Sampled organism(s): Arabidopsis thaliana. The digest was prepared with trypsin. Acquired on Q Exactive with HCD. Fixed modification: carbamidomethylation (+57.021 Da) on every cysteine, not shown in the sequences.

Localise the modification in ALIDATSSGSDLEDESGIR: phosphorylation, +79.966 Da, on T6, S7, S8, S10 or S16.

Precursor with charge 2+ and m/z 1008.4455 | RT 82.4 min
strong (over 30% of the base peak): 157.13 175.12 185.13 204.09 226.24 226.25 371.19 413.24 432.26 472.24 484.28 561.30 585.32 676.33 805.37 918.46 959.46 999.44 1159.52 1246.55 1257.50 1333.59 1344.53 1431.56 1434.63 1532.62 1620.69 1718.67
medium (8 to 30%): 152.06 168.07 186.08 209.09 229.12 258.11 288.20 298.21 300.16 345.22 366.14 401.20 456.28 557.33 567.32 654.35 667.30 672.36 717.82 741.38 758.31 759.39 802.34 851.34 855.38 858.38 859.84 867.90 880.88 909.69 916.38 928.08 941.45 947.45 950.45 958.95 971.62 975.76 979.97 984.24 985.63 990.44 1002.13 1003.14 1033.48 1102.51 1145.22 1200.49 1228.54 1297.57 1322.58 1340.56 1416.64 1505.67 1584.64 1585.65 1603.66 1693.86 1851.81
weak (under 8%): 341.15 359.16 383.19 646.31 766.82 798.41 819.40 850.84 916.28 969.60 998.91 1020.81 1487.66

It is on S10, making the peptide ALIDATSSGS(ph)DLEDESGIR. Supporting ion data: b8 at 759.39, y10 at 1200.49 and y11 at 1257.50. Fit: S10, not S8. y10 at 1200.49, y11 at 1257.50 and y12 at 1344.53: consistent with S10, not with S7. On the basis of y11 at 1257.50, y12 at 1344.53 and y13 at 1431.56, the site that fits is S10, not T6.

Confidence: 99%
Matched peaks: 175.12 y1 +R | 288.20 y2 +I | 345.22 y3 +G | 432.26 y4 +S | 561.30 y5 +E | 676.33 y6 +D | 805.37 y7 +E | 918.46 y8 +L | 1033.48 y9 +D | 1200.49 y10 +S(ph) | 1257.50 y11 +G | 1344.53 y12 +S | 1431.56 y13 +S | 1532.62 y14 +T | 766.82 y14++ | 1603.66 y15 +A | 802.34 y15++ | 1718.67 y16 +D | 859.84 y16++ | 916.38 y17++ +I | 185.13 b2 +AL | 298.21 b3 +I | 413.24 b4 +D | 484.28 b5 +A | 585.32 b6 +T | 672.36 b7 +S | 759.39 b8 +S | 1340.56 b13 | 1584.64 b15 +DE | 1102.51 y10-H3PO4 | 1159.52 y11-H3PO4 | 1246.55 y12-H3PO4 | 1333.59 y13-H3PO4 | 667.30 y13-H3PO4++ | 1434.63 y14-H3PO4 | 717.82 y14-H3PO4++ | 1505.67 y15-H3PO4 | 1585.65 y15-H2O | 1620.69 y16-H3PO4 | 850.84 y16-H2O++ | 851.34 y16-NH3++ | 567.32 b6-H2O | 654.35 b7-H2O | 741.38 b8-H2O | 798.41 b9-H2O | 157.13 a2 | 456.28 a5 | 557.33 a6 | 959.46 precursor-H3PO4++ | 999.44 precursor-H2O++ | 229.12 int(ID) | 300.16 int(IDA) | 401.20 int(IDAT)